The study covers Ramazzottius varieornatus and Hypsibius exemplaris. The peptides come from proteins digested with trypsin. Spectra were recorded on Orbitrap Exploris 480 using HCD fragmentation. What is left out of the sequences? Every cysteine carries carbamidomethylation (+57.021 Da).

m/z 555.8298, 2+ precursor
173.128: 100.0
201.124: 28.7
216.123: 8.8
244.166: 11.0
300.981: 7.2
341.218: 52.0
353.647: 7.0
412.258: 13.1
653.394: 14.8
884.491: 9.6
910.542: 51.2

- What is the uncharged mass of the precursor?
  1109.645 Da, from (m/z − 1.00728) × 2.

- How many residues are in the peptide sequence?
  Its length is 11 residues.

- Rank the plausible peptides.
  SLGSILQAPPK
How sure: confident, 99%

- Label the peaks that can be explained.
  a2+ (173.128) | y3+ (341.218) | y9+ (910.542) | b2+ (201.124) | y6+ (653.394) | y4+ (412.258) | y2+ (244.166)

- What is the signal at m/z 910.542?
  m/z 910.542 is labelled y9+, which refers to the last 9 residues (GSILQAPPK), charge 1+.

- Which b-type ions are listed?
  b2.

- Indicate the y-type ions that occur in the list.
  y2, y3, y4, y6 and y9.